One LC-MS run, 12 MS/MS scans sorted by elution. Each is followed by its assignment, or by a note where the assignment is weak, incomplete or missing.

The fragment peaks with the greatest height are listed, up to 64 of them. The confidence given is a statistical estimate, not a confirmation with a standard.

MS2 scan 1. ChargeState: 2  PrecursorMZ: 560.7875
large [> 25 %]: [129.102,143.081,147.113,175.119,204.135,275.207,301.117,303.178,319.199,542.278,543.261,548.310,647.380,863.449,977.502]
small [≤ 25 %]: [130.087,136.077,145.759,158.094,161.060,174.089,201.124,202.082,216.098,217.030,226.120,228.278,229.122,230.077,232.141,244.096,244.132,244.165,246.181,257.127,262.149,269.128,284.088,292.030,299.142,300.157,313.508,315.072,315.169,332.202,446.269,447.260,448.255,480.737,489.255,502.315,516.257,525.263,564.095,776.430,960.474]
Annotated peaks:
129.102 y1-H2O
147.113 y1
863.449 y8
143.081 b2
647.380 y6
275.207 y2
977.502 y9
548.310 y5
776.430 y7
257.127 b3
960.474 y9-NH3
489.255 y9++
480.737 y9-NH3++
130.087 y1-NH3
447.260 y4
516.257 y10-NH3++
Suggested sequence: AANSEVTGDKK as its M+1 isotope
Certainty: 0.99
Calculated mass: 1118.5568 Da; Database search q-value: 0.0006; Residues whose order the peaks leave open: G8-D9

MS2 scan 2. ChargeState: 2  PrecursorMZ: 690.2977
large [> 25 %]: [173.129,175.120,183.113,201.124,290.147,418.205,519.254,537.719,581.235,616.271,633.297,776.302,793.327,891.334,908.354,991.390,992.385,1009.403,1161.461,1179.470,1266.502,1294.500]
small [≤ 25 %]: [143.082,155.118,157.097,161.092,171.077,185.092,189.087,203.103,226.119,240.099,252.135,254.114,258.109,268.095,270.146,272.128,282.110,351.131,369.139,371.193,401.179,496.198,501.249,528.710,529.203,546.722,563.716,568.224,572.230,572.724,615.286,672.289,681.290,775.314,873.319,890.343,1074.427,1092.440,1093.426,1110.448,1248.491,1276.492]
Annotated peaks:
793.327 y6
908.354 y7
175.120 y1
581.235 y10-H2O++
173.129 a2
1009.403 y8
633.297 y5
776.302 y6-NH3
201.124 b2
519.254 y4
1161.461 y10-H2O
992.385 y8-NH3
1266.502 y11
991.390 y8-H2O
891.334 y7-NH3
1179.470 y10
290.147 y2
418.205 y3
183.113 b2-H2O
616.271 y5-NH3
890.343 y7-H2O
270.146 b3
1248.491 y11-H2O
1110.448 y9
1093.426 y9-NH3
252.135 b3-H2O
1092.440 y9-H2O
171.077 internal-S(-18.01)T
775.314 y6-H2O
185.092 internal-TT-H2O
240.099 internal-SS(-18.01)T-H2O
496.198 y8-H2O++
615.286 y5-H2O
401.179 y3-NH3
681.290 precursor-H2O++
143.082 internal-S(-18.01)T-CO
546.722 y9-H2O++
258.109 internal-SS(-18.01)T
203.103 internal-TT
371.193 b4
Suggested sequence: LSS(-18.01)TTDC(+57.02)NTQDR
Certainty: 0.30
Other possibilities: LSSTTD(-18.01)C(+57.02)NTQDR [0.20]; LSSTT(-18.01)DC(+57.02)NTQDR [0.20]; LSST(-18.01)TDC(+57.02)NTQDR [0.10]

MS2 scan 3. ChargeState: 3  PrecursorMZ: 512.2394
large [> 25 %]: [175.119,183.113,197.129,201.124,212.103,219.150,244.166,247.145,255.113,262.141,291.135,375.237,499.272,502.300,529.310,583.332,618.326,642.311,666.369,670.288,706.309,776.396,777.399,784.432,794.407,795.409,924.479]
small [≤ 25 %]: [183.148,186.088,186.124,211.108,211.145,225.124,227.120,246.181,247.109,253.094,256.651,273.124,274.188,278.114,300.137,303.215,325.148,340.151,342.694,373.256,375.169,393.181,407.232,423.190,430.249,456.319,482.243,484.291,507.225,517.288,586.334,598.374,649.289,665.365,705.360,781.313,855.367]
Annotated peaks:
670.288 y5
262.141 y2
499.272 b4-H2O
393.181 y3
507.225 y4
375.169 y3-H2O
430.249 b3
855.367 y7
300.137 b2-NH3
781.313 y6-NH3
Suggested sequence: K(+57.02)MLSYGQYNMDK
Certainty: 0.30
Other possibilities: (+57.02)-KMLSYGQYNMDK [0.10]; other [0.60]

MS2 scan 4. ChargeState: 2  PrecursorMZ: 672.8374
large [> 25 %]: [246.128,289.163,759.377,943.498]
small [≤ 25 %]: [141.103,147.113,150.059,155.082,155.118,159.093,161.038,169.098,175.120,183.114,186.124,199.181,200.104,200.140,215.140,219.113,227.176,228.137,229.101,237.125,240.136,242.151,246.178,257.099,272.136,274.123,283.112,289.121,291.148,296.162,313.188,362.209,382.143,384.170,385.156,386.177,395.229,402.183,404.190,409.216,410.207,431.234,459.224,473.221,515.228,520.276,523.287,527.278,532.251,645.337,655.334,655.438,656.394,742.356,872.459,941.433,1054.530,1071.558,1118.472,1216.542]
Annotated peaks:
289.163 y2
246.128 a2
943.498 y8
759.377 y6
274.123 b2
1071.558 y9
402.183 b3
872.459 y7
404.190 y3
175.120 y1
1054.530 y9-NH3
473.221 b4
645.337 y5
532.251 y4
272.136 y2-NH3
742.356 y6-NH3
313.188 internal-LQA
200.140 internal-LN-CO
200.104 internal-QA
242.151 internal-LQ
386.177 y3-H2O
228.137 internal-LN
384.170 b3-H2O
515.228 y4-NH3
385.156 b3-NH3
Suggested sequence: C(+57.02)LQALNLQN(+0.98)NR
Certainty: 0.99
Calculated mass: 1343.6616 Da; Precursor error: -1.0 ppm; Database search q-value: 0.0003; Residues whose order the peaks leave open: C1-L2

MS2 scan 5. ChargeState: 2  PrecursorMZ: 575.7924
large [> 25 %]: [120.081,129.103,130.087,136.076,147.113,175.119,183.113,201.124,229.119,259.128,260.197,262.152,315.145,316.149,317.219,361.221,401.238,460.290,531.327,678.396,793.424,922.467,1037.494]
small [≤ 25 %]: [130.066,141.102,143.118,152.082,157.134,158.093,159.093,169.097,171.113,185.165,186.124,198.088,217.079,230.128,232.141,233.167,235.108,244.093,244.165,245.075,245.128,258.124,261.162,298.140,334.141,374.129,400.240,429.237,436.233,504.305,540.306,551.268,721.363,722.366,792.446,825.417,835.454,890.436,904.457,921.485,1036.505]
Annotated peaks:
531.327 y5
120.081 immonium F
678.396 y6
793.424 y7
229.119 b2
201.124 a2
922.467 y8
1037.494 y9
175.119 y1
460.290 y4
361.221 y3
262.152 y2
245.075 internal-DE
904.457 y8-H2O
143.118 internal-AV-CO
158.093 y1-NH3
245.128 y2-NH3
334.141 internal-N(+0.98)FA
171.113 internal-AV
Suggested sequence: LDEN(+0.98)FAVVSR
Certainty: 0.99
Calculated mass: 1149.5666 Da; Precursor error: +3.2 ppm; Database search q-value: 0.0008; Residues whose order the peaks leave open: none

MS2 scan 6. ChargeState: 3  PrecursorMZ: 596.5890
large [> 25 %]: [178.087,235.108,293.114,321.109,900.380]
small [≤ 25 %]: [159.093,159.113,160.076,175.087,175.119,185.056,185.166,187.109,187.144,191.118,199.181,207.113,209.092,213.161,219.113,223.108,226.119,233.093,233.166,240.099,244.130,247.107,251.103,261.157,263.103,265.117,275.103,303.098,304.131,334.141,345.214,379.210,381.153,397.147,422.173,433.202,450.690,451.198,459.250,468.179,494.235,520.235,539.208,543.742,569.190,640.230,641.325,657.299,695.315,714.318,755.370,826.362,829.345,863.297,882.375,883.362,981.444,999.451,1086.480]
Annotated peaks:
178.087 a1
321.109 b2
900.380 y9
293.114 a2
235.108 internal-AY
159.113 internal-SV-CO
261.157 y2
468.179 b3
981.444 y10-H2O
207.113 internal-AY-CO
714.318 y7
520.235 y5
829.345 y8
1086.480 y11
263.103 internal-DF
191.118 internal-FA-CO
999.451 y10
219.113 internal-FA
187.109 internal-SV
251.103 internal-YS
433.202 y4
539.208 b4
334.141 internal-DFA
397.147 internal-DGHS
233.093 internal-YS-H2O
303.098 b2-H2O
223.108 internal-YS-CO
657.299 y6
883.362 y9-NH3
543.742 y11++
882.375 y9-H2O
381.153 internal-ADGH
450.690 y9++
244.130 y2-NH3
Suggested sequence: (+42.01)-YDFAYSVADGHSGDNK
Certainty: 0.85
Other possibilities: other [0.15]
Calculated mass: 1786.7435 Da; Precursor error: +1.0 ppm; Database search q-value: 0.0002; Residues whose order the peaks leave open: Y1-D2, G13-D14, N15-K16

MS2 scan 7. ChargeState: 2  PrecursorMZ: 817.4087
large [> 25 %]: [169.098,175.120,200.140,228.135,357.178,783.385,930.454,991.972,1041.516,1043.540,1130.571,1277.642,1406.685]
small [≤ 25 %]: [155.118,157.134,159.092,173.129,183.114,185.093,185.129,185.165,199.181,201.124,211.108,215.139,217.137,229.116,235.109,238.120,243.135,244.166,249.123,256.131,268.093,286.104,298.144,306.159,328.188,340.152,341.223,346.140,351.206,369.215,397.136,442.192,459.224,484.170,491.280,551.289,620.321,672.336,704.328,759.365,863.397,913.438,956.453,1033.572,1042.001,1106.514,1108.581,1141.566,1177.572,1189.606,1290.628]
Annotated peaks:
930.454 y6
200.140 a2
1130.571 y8
1277.642 y9
228.135 b2
1406.685 y10
357.178 b3
1043.540 y7
783.385 y5
175.120 y1
183.114 internal-SI-H2O
211.108 b2-NH3
491.280 y3
620.321 y4
201.124 internal-SI
340.152 b3-NH3
173.129 internal-SI-CO
243.135 internal-LE
215.139 internal-LE-CO
306.159 y2
235.109 internal-FS
Suggested sequence: NLEFSIFYEK(+57.02)MR
Certainty: 0.75
Other possibilities: other [0.25]

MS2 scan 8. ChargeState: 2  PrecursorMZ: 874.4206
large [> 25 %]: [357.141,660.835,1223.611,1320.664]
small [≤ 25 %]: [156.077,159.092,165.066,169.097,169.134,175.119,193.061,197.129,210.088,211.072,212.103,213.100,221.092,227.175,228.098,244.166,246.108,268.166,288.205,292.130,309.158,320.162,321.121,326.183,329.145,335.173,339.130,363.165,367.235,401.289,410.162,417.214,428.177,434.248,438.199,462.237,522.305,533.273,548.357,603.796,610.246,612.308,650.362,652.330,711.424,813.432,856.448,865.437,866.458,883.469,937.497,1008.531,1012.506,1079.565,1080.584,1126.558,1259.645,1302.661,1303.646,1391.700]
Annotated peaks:
660.835 y11++
1320.664 y11
357.141 b3
1223.611 y10
612.308 y10++
711.424 y5
883.469 y7
339.130 b3-H2O
175.119 y1
1126.558 y9
428.177 b4
211.072 b2-H2O
1391.700 y12
1012.506 y8
1303.646 y11-NH3
438.199 internal-PPNE
401.289 y3
610.246 internal-PPNEGD
329.145 a3
169.097 internal-AP
212.103 internal-PN
1302.661 y11-H2O
227.175 internal-LL
288.205 y2
309.158 internal-PPN
548.357 y4
603.796 y10-NH3++
Suggested sequence: (+42.01)-EGQAPPNEGDYFLLR
Certainty: 0.85
Other possibilities: other [0.15]
Calculated mass: 1746.8213 Da; Precursor error: +3.0 ppm; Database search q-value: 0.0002; Residues whose order the peaks leave open: E1-Q3, G9-D10

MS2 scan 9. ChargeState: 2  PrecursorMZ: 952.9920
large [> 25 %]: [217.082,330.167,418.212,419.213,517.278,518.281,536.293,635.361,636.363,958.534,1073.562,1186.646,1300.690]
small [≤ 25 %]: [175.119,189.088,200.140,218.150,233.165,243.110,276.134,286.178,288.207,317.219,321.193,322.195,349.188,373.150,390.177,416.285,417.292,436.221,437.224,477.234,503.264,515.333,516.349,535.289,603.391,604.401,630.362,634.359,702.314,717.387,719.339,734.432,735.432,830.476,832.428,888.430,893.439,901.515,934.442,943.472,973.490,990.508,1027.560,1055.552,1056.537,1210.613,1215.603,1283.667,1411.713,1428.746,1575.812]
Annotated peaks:
1073.562 y10
958.534 y9
217.082 b2
1300.690 y12
1186.646 y11
330.167 b3
515.333 y4
717.387 y6
175.119 y1
276.134 internal-FQ
830.476 y7
1428.746 y13
901.515 y8
1411.713 y13-NH3
390.177 internal-FQN
1575.812 y14
702.314 b6-NH3
189.088 a2
832.428 b7
477.234 b4
1283.667 y12-NH3
243.110 internal-QN
1056.537 y10-NH3
630.362 y5
1055.552 y10-H2O
719.339 b6
288.207 y2
503.264 internal-IFQN
Suggested sequence: SEIFQNLN(+0.98)GALSDVQLR
Certainty: 0.99
Calculated mass: 1903.9640 Da; Precursor error: +2.9 ppm; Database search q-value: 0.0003; Residues whose order the peaks leave open: S1-E2, V14-Q15

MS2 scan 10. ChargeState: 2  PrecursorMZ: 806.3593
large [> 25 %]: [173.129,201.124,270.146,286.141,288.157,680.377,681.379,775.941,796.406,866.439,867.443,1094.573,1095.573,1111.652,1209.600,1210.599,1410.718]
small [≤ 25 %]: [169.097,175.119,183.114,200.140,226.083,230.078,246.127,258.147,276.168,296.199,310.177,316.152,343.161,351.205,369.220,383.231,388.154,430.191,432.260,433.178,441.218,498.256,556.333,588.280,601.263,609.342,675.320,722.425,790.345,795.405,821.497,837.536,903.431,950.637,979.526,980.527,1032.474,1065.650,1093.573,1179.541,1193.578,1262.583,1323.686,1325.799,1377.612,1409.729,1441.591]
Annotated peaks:
286.141 b2
310.177 y2
433.178 b3
1179.541 y9
1032.474 y8
675.320 y5
903.431 y7
790.345 y6
1377.612 y11-CH4SO
1262.583 y10-CH4SO
441.218 y3
258.147 a2
Suggested sequence: (+57.02)-LDM(+15.99)FELDSFMYK
Certainty: 0.35
Other possibilities: other [0.65]

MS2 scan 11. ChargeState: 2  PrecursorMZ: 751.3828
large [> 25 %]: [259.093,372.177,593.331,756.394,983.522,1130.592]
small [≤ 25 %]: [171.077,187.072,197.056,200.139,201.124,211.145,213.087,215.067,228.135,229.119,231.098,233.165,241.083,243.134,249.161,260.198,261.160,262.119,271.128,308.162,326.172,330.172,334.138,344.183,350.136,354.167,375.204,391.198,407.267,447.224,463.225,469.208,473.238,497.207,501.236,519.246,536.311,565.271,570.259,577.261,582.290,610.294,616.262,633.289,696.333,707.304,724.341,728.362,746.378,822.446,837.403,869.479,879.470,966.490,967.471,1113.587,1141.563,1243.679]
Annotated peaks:
259.093 b2
756.394 y6
983.522 y8
372.177 b3
1130.592 y9
593.331 y5
869.479 y7
231.098 a2
241.083 b2-H2O
407.267 y3
354.167 b3-H2O
260.198 y2
350.136 internal-YGE
1243.679 y10
344.183 a3
375.204 internal-LFN
262.119 internal-FN
334.138 internal-GEF
233.165 internal-LF-CO
497.207 internal-YGEF
519.246 b4
201.124 internal-DL-CO
261.160 internal-LF
536.311 y4
616.262 b5-NH3
228.135 internal-NI
966.490 y8-NH3
200.139 internal-NI-CO
633.289 b5
746.378 b6
728.362 b6-H2O
501.236 b4-H2O
391.198 internal-NIY
447.224 internal-GEFL
187.072 internal-GE
229.119 internal-DL
Suggested sequence: (+42.01)-TDLFNIYGEFLK
Certainty: 0.80
Other possibilities: other [0.20]

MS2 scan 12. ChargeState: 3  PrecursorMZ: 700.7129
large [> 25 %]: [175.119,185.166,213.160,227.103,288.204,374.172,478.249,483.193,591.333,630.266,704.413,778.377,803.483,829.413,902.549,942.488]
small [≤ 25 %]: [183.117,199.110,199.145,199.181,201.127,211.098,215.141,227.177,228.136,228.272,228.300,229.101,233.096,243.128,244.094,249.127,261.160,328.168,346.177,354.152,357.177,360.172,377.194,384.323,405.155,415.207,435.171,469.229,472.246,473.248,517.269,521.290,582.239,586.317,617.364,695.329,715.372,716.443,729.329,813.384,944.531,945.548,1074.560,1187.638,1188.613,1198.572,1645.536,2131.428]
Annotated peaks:
803.483 y7
704.413 y6
591.333 y5
902.549 y8
478.249 y4
227.103 internal-PE
185.166 internal-VL-CO
630.266 b5
213.160 internal-VL
175.119 y1
374.172 internal-PEF
483.193 b4
357.177 internal-LEN
354.152 b3
729.329 b6
244.094 internal-EN
229.101 a2
715.372 internal-PEFVLE
199.110 internal-PE-CO
377.194 y3
199.145 internal-VV
215.141 internal-IT
199.181 internal-LI-CO
233.096 internal-TM
360.172 y3-NH3
227.177 internal-LI
228.136 internal-NI
1198.572 b10
Suggested sequence: C(+39.99)IPEFVLENIVVLITMAR
Certainty: 0.70
Other possibilities: other [0.30]

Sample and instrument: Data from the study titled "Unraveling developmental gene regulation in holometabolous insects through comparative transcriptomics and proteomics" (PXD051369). The biological material was derived from Bombyx mori. Conditions of this sample: material: whole animal; time: pupa, day 3 post-pupation; stage: pupa. Digested with trypsin. Which instrument and fragmentation? Orbitrap Exploris 480 and HCD.